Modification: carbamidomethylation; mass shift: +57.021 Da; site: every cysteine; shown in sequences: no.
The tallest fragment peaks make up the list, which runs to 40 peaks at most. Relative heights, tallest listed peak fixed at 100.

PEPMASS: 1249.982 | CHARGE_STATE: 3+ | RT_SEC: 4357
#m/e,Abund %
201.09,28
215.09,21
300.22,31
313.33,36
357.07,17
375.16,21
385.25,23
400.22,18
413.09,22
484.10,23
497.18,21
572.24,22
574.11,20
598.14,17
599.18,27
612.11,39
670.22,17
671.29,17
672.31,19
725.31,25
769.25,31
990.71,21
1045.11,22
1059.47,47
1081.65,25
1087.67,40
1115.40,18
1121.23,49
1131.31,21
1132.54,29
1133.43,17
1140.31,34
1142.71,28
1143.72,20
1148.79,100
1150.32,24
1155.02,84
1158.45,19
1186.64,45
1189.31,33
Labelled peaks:
612.11 b6
313.33 b3
769.25 b23+++
1081.65 b11
725.31 b7
497.18 b5
574.11 y7
1158.45 y12-NH3
671.29 b13++ or y8-H2O
598.14 b12++
Rank 1: LAKPSDIADAVLFLVSGQAGHITMHNLCVDGGATLGV
ID confidence: uncertain
Observed mass: 3746.924 Da

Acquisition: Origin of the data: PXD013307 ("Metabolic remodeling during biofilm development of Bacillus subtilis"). The biological source of the sample is Bacillus subtilis subsp. subtilis NCIB 3610 = ATCC 6051 = DSM 10. The sample: strain: NCIB 3610; material: pellicle biofilm cells; time: 32 h. Digestion: trypsin. How were the ions fragmented? By HCD. Low-resolution MS/MS; allow 0.5 m/z on fragment masses.